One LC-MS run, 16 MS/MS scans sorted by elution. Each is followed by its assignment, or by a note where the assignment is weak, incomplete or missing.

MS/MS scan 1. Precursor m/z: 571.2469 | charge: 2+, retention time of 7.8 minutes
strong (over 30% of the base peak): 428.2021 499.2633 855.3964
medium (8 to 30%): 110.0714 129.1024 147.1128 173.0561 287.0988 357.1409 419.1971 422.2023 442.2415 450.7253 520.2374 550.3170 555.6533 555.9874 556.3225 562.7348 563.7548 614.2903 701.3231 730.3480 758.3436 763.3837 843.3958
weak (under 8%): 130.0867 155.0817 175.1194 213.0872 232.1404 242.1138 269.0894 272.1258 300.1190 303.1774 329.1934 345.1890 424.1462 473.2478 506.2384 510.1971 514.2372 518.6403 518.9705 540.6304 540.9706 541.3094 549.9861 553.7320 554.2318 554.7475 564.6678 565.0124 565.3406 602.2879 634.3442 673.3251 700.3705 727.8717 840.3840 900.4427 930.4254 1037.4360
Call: DGNPGSDGPP(ox)GR
Reliability: weak, 60%
Close rivals: DGNPGSDGP(ox)PGR (very weak, 15%)
The peaks do not settle the modification site.
Neutral mass: 1140.479 Da
Explained peaks, assuming the first: 175.1194 = y1; 232.1404 = y2; 345.1890 = y3; 442.2415 = y4; 499.2633 = y5; 614.2903 = y6; 701.3231 = y7; 758.3436 = y8; 855.3964 = y9; 428.2021 = y9++; 173.0561 = b2; 287.0988 = b3; 419.1971 = y9-H2O++; 269.0894 = b3-H2O; 424.1462 = b5-NH3; 510.1971 = b6-H2O; 562.7348 = p-NH3++; 155.0817 = int(PG); 242.1138 = int(PGS); 357.1409 = int(PGSD)

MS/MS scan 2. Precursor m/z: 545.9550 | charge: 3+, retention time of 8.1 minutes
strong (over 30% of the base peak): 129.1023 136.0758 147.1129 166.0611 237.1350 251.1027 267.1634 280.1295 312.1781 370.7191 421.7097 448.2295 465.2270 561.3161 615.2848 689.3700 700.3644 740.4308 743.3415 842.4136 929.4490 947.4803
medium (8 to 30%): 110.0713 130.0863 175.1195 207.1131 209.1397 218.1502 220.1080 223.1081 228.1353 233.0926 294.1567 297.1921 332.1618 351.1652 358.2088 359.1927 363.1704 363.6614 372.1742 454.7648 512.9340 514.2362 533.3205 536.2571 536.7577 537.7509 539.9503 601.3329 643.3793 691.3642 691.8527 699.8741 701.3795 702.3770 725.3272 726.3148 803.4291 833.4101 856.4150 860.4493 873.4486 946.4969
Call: VHGPGIQSGTTNKPN(deam)K
Reliability: weak, 50%
Close rivals: VHGPGIQSGTTN(deam)KPNK (weak, 45%)
The peaks do not settle the modification site.
Neutral mass: 1634.843 Da
Explained peaks, assuming the first: 147.1129 = y1; 359.1927 = y3; 601.3329 = y5; 702.3770 = y6; 803.4291 = y7; 860.4493 = y8; 947.4803 = y9; 700.3644 = y14++; 512.9340 = y15+++; 237.1350 = b2; 294.1567 = b3; 448.2295 = b5; 561.3161 = b6; 689.3700 = b7; 129.1023 = y1-H2O; 130.0863 = y1-NH3; 691.3642 = y14-H2O++; 691.8527 = y14-NH3++; 209.1397 = a2; 533.3205 = a6; 539.9503 = p-H2O+++; 110.0713 = immonium H

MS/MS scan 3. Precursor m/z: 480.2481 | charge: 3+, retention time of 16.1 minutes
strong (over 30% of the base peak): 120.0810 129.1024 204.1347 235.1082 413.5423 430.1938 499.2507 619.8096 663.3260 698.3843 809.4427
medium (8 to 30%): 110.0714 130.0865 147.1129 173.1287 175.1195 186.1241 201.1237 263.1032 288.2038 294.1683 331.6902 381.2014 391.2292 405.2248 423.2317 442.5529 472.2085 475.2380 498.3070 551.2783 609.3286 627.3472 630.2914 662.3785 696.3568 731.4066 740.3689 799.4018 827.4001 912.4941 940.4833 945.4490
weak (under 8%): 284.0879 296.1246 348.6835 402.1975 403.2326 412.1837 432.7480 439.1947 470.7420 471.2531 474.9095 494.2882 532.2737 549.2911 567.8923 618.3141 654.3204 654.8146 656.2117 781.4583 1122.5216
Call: LSHRPAFMPS(-h2o)EGK
Reliability: weak, 55%
Close rivals: LSHRPAFMPSE(-h2o)GK (very weak, 35%)
The peaks do not settle the modification site.
Neutral mass: 1437.722 Da
Explained peaks, assuming the first: 147.1129 = y1; 204.1347 = y2; 402.1975 = y4; 499.2507 = y5; 630.2914 = y6; 945.4490 = y9; 551.2783 = y10++; 619.8096 = y11++; 413.5423 = y11+++; 663.3260 = y12++; 442.5529 = y12+++; 201.1237 = b2; 494.2882 = b4; 662.3785 = b6; 331.6902 = b6++; 809.4427 = b7; 405.2248 = b7++; 940.4833 = b8; 470.7420 = b8++; 129.1024 = y1-H2O; 130.0865 = y1-NH3; 186.1241 = y2-H2O; 654.3204 = y12-H2O++; 654.8146 = y12-NH3++; 173.1287 = a2; 912.4941 = a8; 294.1683 = int(HR); 296.1246 = int(PS(-h2o)E); 381.2014 = int(SHR); 110.0714 = immonium H; 120.0810 = immonium F

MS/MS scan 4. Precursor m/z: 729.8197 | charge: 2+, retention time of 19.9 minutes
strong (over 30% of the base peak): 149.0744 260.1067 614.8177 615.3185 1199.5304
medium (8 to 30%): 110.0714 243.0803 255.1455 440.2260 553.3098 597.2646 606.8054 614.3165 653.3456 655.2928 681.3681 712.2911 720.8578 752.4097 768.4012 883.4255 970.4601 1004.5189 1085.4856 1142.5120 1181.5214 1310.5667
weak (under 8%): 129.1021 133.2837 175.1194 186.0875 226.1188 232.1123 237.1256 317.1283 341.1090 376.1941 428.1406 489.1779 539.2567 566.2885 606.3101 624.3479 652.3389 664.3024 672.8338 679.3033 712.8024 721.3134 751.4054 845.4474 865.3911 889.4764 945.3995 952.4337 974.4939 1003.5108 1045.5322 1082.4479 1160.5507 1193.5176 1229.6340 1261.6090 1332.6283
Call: MQGGDSDSGALGQHV
Reliability: very strong, 99%
Calculated monoisotopic mass: 1457.6205 Da | Error: +3.0 ppm | Neutral mass: 1457.625 Da | Cleavage: one end was not made by the enzyme
Explained peaks: 255.1455 = y2; 440.2260 = y4; 553.3098 = y5; 624.3479 = y6; 681.3681 = y7; 768.4012 = y8; 883.4255 = y9; 970.4601 = y10; 1085.4856 = y11; 1142.5120 = y12; 1199.5304 = y13; 664.3024 = y14++; 260.1067 = b2; 317.1283 = b3; 489.1779 = b5; 376.1941 = y8-NH3++; 1181.5214 = y13-H2O; 1310.5667 = y14-NH3; 655.2928 = y14-H2O++; 243.0803 = b2-NH3; 232.1123 = a2; 186.0875 = int(QG); 110.0714 = immonium H

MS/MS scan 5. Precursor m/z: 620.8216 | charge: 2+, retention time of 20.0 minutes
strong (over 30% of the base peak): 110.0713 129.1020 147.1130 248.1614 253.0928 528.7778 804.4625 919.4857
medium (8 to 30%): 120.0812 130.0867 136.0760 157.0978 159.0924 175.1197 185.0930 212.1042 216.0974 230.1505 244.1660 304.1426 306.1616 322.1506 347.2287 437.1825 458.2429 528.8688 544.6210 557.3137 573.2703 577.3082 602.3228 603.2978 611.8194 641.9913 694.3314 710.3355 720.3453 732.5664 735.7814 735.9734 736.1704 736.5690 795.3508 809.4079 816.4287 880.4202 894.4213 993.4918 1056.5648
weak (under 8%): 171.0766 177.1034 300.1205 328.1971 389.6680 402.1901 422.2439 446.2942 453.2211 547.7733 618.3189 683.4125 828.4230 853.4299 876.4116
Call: SPHDPNFVVTK
Reliability: very strong, 99%
Calculated monoisotopic mass: 1239.6248 Da | Error: +3.1 ppm | Neutral mass: 1239.629 Da | Cleavage: one end was not made by the enzyme
Explained peaks: 147.1130 = y1; 248.1614 = y2; 347.2287 = y3; 446.2942 = y4; 804.4625 = y7; 919.4857 = y8; 1056.5648 = y9; 528.7778 = y9++; 577.3082 = y10++; 185.0930 = b2; 322.1506 = b3; 437.1825 = b4; 795.3508 = b7; 894.4213 = b8; 993.4918 = b9; 547.7733 = b10++; 129.1020 = y1-H2O; 130.0867 = y1-NH3; 230.1505 = y2-H2O; 304.1426 = b3-H2O; 389.6680 = b7-NH3++; 876.4116 = b8-H2O; 157.0978 = a2; 611.8194 = p-H2O++; 212.1042 = int(PN); 253.0928 = int(HD); 458.2429 = int(PNFV); 557.3137 = int(PNFVV); 110.0713 = immonium H; 120.0812 = immonium F

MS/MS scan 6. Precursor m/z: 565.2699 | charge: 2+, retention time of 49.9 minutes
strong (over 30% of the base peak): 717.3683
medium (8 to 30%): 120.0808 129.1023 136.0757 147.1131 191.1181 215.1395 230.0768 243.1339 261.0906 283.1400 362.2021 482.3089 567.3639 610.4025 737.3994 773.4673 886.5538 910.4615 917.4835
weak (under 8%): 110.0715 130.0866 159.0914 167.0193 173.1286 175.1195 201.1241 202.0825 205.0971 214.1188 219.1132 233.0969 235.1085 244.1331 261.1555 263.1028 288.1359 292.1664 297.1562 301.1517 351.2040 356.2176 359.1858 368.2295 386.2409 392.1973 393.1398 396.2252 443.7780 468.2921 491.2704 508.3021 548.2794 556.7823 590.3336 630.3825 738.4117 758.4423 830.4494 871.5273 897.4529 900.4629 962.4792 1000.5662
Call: NDYFVVNMK
Reliability: strong, 90%
Calculated monoisotopic mass: 1128.5274 Da | Error: -1.9 ppm | Neutral mass: 1128.525 Da | Cleavage: one end was not made by the enzyme
Explained peaks: 147.1131 = y1; 392.1973 = y3; 491.2704 = y4; 590.3336 = y5; 737.3994 = y6; 900.4629 = y7; 230.0768 = b2; 393.1398 = b3; 129.1023 = y1-H2O; 130.0866 = y1-NH3; 202.0825 = a2; 120.0808 = immonium F; 136.0757 = immonium Y

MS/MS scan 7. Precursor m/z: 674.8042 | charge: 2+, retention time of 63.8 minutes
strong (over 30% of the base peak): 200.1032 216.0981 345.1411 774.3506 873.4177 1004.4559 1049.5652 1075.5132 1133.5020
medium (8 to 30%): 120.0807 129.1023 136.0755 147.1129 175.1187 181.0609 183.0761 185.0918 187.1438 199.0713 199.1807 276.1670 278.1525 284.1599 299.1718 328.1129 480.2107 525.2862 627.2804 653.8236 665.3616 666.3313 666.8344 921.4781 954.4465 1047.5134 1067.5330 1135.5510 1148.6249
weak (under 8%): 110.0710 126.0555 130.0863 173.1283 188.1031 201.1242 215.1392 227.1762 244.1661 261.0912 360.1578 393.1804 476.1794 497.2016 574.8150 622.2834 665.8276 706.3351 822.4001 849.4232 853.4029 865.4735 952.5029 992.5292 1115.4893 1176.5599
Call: SQEMVFFSDMK
Reliability: very strong, 99%
Calculated monoisotopic mass: 1347.5839 Da | Error: +7.4 ppm | Neutral mass: 1347.594 Da | Cleavage: one end was not made by the enzyme
Explained peaks: 147.1129 = y1; 278.1525 = y2; 393.1804 = y3; 480.2107 = y4; 627.2804 = y5; 774.3506 = y6; 873.4177 = y7; 1004.4559 = y8; 1133.5020 = y9; 216.0981 = b2; 345.1411 = b3; 476.1794 = b4; 129.1023 = y1-H2O; 130.0863 = y1-NH3; 1115.4893 = y9-H2O; 622.2834 = y10-H2O++; 199.0713 = b2-NH3; 328.1129 = b3-NH3; 188.1031 = a2; 261.0912 = int(EM); 360.1578 = int(EMV); 497.2016 = int(FFSD); 120.0807 = immonium F

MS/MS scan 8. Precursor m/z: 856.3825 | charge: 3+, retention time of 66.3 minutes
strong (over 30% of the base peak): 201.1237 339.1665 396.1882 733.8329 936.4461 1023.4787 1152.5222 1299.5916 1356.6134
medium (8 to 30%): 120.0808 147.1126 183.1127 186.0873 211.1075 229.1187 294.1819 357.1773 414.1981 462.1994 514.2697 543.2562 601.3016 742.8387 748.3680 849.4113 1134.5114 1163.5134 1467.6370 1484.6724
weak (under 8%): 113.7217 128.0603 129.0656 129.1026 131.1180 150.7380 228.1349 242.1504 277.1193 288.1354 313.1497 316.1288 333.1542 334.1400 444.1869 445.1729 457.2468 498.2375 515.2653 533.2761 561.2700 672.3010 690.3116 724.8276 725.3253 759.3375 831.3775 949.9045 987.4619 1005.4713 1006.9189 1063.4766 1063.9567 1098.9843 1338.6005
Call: LQEALDAEMLEDEAGVGGAGPGGAC(cam)K plus a sodium ion in place of a proton (+21.982 Da), site not determined
Reliability: very weak, 35%
Neutral mass: 2566.126 Da
Explained peaks: 147.1126 = y1; 831.3775 = y10; 987.4619 = y12; 1006.9189 = y21++; 1063.4766 = y22++; 1098.9843 = y23++; 1163.5134 = y24++; 242.1504 = b2; 129.1026 = y1-H2O

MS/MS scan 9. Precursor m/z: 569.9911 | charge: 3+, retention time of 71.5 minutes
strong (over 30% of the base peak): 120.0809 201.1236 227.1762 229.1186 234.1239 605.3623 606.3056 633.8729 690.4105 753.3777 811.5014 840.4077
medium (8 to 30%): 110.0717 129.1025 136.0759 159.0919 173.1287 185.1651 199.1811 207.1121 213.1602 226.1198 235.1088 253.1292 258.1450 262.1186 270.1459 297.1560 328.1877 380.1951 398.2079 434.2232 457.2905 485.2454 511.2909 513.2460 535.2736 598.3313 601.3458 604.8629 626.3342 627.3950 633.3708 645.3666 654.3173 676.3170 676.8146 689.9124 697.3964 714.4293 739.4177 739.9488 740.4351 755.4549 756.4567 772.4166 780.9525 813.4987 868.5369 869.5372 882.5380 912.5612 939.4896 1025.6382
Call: FSLAHITQLVLSHNK
Reliability: strong, 85%
Calculated monoisotopic mass: 1706.9468 Da | Error: +2.7 ppm | Neutral mass: 1706.951 Da | Cleavage: one end was not made by the enzyme
Explained peaks: 398.2079 = y3; 485.2454 = y4; 598.3313 = y5; 697.3964 = y6; 645.3666 = y11++; 780.9525 = y14++; 235.1088 = b2; 129.1025 = y1-H2O; 234.1239 = y4-H2O++; 511.2909 = y9-H2O++; 772.4166 = b14-H2O++; 207.1121 = a2; 110.0717 = immonium H; 120.0809 = immonium F

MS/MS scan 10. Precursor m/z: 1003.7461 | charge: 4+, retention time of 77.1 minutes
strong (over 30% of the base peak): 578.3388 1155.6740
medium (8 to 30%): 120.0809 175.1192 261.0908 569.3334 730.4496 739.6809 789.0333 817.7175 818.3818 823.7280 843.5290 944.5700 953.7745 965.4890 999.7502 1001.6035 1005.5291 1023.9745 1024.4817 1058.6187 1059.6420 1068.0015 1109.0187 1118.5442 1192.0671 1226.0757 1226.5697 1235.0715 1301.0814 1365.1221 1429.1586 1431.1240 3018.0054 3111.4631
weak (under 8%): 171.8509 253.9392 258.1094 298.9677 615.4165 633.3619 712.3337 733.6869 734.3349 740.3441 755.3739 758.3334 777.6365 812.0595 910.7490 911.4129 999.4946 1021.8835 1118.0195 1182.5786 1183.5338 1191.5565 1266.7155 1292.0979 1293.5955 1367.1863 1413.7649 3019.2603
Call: ALFC(cam)HEPC(cam)RPLHQLATDSTFSMEQPGGTLDLTLIR
Reliability: strong, 90%
Calculated monoisotopic mass: 4010.9441 Da | Error: +2.8 ppm | Neutral mass: 4010.955 Da | Cleavage: one end was not made by the enzyme
Explained peaks: 175.1192 = y1; 615.4165 = y5; 730.4496 = y6; 843.5290 = y7; 944.5700 = y8; 1001.6035 = y9; 1058.6187 = y10; 1155.6740 = y11; 578.3388 = y11++; 758.3334 = b6; 1023.9745 = b17++; 1118.0195 = b19++; 1191.5565 = b20++; 1235.0715 = b21++; 823.7280 = b21+++; 1365.1221 = b23++; 1429.1586 = b24++; 569.3334 = y11-H2O++; 1266.7155 = y12-NH3; 633.3619 = y12-H2O++; 1118.5442 = y21-NH3++; 1109.0187 = b19-H2O++; 1226.0757 = b21-H2O++; 1226.5697 = b21-NH3++; 1292.0979 = b22-NH3++; 999.4946 = p-NH3++++; 258.1094 = int(EQ); 261.0908 = int(ME); 120.0809 = immonium F; 999.7502 = p-NH3++++ iso1; 1024.4817 = b17++ iso1; 1192.0671 = b20++ iso1

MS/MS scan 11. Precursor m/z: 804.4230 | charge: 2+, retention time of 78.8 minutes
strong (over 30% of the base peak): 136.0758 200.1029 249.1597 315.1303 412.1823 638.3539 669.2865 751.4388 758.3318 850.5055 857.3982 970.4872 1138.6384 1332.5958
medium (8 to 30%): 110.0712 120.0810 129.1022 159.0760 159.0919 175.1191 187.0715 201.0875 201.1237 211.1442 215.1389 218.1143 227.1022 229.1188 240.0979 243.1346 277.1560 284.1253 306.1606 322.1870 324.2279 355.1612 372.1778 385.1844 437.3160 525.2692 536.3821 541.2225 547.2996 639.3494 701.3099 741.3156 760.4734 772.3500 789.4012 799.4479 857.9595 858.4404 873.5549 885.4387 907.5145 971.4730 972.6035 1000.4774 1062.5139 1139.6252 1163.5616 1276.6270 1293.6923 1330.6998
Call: N(deam)AQPLLLVGPEQEQA
Reliability: strong, 95%
Calculated monoisotopic mass: 1606.8203 Da | Error: +7.0 ppm | Neutral mass: 1606.831 Da
Explained peaks: 218.1143 = y2; 701.3099 = y6; 758.3318 = y7; 857.3982 = y8; 970.4872 = y9; 1293.6923 = y12; 187.0715 = b2; 315.1303 = b3; 412.1823 = b4; 525.2692 = b5; 638.3539 = b6; 751.4388 = b7; 850.5055 = b8; 907.5145 = b9; 200.1029 = y2-H2O; 201.0875 = y2-NH3; 741.3156 = y7-NH3; 159.0760 = a2; 284.1253 = int(GPE); 324.2279 = int(PLL); 355.1612 = int(PEQ); 437.3160 = int(PLLL); 536.3821 = int(PLLLV)

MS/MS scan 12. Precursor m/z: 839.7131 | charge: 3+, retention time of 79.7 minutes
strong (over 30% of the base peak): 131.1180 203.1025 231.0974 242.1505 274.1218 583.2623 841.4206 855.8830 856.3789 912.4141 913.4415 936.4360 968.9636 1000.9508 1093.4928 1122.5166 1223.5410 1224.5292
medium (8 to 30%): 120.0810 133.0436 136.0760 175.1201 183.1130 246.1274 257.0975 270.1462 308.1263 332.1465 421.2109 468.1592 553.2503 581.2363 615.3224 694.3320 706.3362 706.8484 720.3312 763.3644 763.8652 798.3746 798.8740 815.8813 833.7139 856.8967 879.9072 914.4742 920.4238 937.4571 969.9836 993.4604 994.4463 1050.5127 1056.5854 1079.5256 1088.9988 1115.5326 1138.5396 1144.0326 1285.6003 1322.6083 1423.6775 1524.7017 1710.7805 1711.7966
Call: TETGQELECLQDHLDDLAVECR
Reliability: strong, 90%
Calculated monoisotopic mass: 2516.1159 Da | Error: +0.6 ppm | Neutral mass: 2516.117 Da
Explained peaks: 175.1201 = y1; 920.4238 = y8; 1285.6003 = y11; 763.8652 = y13++; 879.9072 = y15++; 936.4360 = y16++; 1000.9508 = y17++; 1093.4928 = y19++; 1144.0326 = y20++; 231.0974 = b2; 332.1465 = b3; 203.1025 = a2; 833.7139 = p-H2O+++

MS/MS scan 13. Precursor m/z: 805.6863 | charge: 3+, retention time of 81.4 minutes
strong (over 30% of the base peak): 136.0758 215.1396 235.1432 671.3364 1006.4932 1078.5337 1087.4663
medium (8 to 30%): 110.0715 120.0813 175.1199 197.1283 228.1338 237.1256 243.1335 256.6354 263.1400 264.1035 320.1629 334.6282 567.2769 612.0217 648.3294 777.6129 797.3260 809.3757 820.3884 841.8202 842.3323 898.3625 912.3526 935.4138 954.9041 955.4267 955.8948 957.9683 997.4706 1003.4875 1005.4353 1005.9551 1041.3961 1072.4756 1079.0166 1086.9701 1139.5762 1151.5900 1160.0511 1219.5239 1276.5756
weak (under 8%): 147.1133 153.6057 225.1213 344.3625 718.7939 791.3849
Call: ELYTLLNENYVEDDDNMFR and a sodium ion in place of a proton (+21.982 Da), position not fixed by the fragments
Reliability: strong, 90%
Neutral mass: 2414.037 Da
Explained peaks: 175.1199 = y1; 567.2769 = y4; 797.3260 = y6; 912.3526 = y7; 1041.3961 = y8; 841.8202 = y13++; 898.3625 = y14++; 954.9041 = y15++; 1005.4353 = y16++; 1086.9701 = y17++; 243.1335 = b2; 225.1213 = b2-H2O; 215.1396 = a2; 120.0813 = immonium F; 136.0758 = immonium Y; 1087.4663 = y17++ iso1

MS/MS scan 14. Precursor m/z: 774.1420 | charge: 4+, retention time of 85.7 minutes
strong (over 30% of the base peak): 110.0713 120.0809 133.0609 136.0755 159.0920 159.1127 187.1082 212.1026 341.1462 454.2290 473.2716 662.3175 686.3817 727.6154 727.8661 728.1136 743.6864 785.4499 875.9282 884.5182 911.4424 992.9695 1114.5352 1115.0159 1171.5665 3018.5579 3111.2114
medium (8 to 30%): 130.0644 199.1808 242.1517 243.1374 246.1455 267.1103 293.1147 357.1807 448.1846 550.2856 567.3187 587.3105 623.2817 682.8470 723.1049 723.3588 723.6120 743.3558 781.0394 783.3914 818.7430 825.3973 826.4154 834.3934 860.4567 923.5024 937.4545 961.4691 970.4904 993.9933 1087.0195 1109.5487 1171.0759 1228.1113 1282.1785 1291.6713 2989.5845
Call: VSPNELILGWYATGHDITEHSVLIHEY
Reliability: strong, 90%
Calculated monoisotopic mass: 3092.5244 Da | Error: +4.7 ppm | Neutral mass: 3092.539 Da | Cleavage: one end was not made by the enzyme
Explained peaks: 448.1846 = y3; 860.4567 = y7; 825.3973 = y14++; 875.9282 = y15++; 911.4424 = y16++; 992.9695 = y17++; 662.3175 = y17+++; 1114.5352 = y19++; 743.3558 = y19+++; 1171.0759 = y20++; 781.0394 = y20+++; 818.7430 = y21+++; 937.4545 = y24+++; 727.6154 = y25++++; 187.1082 = b2; 923.5024 = b9; 293.1147 = y2-H2O; 159.1127 = a2; 341.1462 = int(PNE); 357.1807 = int(NEL); 454.2290 = int(PNEL); 567.3187 = int(PNELI); 110.0713 = immonium H; 136.0755 = immonium Y; 159.0920 = immonium W; 727.8661 = y25++++ iso1; 728.1136 = y25++++ iso2; 743.6864 = y19+++ iso1

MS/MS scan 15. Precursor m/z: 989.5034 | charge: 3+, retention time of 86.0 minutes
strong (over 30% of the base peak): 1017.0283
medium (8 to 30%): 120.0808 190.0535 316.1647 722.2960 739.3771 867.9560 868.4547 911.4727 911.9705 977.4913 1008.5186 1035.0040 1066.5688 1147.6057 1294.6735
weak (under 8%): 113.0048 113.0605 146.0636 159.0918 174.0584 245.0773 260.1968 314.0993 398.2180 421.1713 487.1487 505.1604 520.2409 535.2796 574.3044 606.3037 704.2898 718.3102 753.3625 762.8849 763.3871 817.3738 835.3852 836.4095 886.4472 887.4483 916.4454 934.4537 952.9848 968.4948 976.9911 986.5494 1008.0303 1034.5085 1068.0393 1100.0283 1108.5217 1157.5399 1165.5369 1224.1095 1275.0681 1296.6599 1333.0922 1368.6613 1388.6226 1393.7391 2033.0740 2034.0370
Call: VSFADSDIVPPASTWVFPTLGIMHHNK
Reliability: strong, 90%
Calculated monoisotopic mass: 2965.4796 Da | Error: +2.9 ppm | Neutral mass: 2965.488 Da | Cleavage: one end was not made by the enzyme
Explained peaks: 398.2180 = y3; 535.2796 = y4; 836.4095 = y7; 1147.6057 = y10; 574.3044 = y10++; 1294.6735 = y11; 1393.7391 = y12; 968.4948 = y17++; 2033.0740 = y18; 1017.0283 = y18++; 1066.5688 = y19++; 1224.1095 = y22++; 520.2409 = b5; 722.2960 = b7; 835.3852 = b8; 934.4537 = b9; 911.4727 = y16-NH3++; 1008.0303 = y18-H2O++; 1008.5186 = y18-NH3++; 316.1647 = b3-H2O; 704.2898 = b7-H2O; 817.3738 = b8-H2O; 916.4454 = b9-H2O; 421.1713 = int(SFAD); 120.0808 = immonium F; 159.0918 = immonium W; 911.9705 = y16-NH3++ iso1

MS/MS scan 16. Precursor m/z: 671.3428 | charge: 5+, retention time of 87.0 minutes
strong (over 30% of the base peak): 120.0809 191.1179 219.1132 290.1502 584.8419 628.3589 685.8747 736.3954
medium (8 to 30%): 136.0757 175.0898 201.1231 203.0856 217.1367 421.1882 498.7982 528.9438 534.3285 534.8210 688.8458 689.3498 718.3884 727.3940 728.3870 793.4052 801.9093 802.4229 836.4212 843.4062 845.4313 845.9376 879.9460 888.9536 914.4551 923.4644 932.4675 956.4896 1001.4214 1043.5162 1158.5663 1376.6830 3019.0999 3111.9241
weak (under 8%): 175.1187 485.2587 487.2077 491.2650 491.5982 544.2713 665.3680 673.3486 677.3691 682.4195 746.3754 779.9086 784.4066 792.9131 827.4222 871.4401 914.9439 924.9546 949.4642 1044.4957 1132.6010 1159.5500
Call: AFAMIIDKLEEDISSSMTN(deam)STAASRPPVTLR
Reliability: very strong, 99%
Calculated monoisotopic mass: 3351.6690 Da | Error: +2.6 ppm | Neutral mass: 3351.678 Da
Explained peaks: 175.1187 = y1; 682.4195 = y6; 498.7982 = y9++; 534.3285 = y10++; 584.8419 = y11++; 628.3589 = y12++; 685.8747 = y13++; 736.3954 = y14++; 491.2650 = y14+++; 801.9093 = y15++; 845.4313 = y16++; 888.9536 = y17++; 932.4675 = y18++; 219.1132 = b2; 290.1502 = b3; 421.1882 = b4; 1132.6010 = b10; 1376.6830 = b12; 688.8458 = b12++; 677.3691 = y13-NH3++; 727.3940 = y14-H2O++; 792.9131 = y15-H2O++; 793.4052 = y15-NH3++; 836.4212 = y16-H2O++; 879.9460 = y17-H2O++; 923.4644 = y18-H2O++; 779.9086 = b14-H2O++; 191.1179 = a2; 175.0898 = int(AM-CO); 201.1231 = int(IS); 203.0856 = int(AM); 120.0809 = immonium F; 491.5982 = y14+++ iso1; 689.3498 = b12++ iso1; 845.9376 = y16++ iso1

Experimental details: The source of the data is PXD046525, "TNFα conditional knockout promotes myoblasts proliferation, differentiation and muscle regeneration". Organism: Mus musculus. Sample details: material: primary myoblasts; genotype: floxed control (Tnf flox); time: 2 days differentiation; extract: nuclear protein fraction. Enzymatic digestion was performed using trypsin. MS instrument: Orbitrap Exploris 480 | fragmentation: HCD.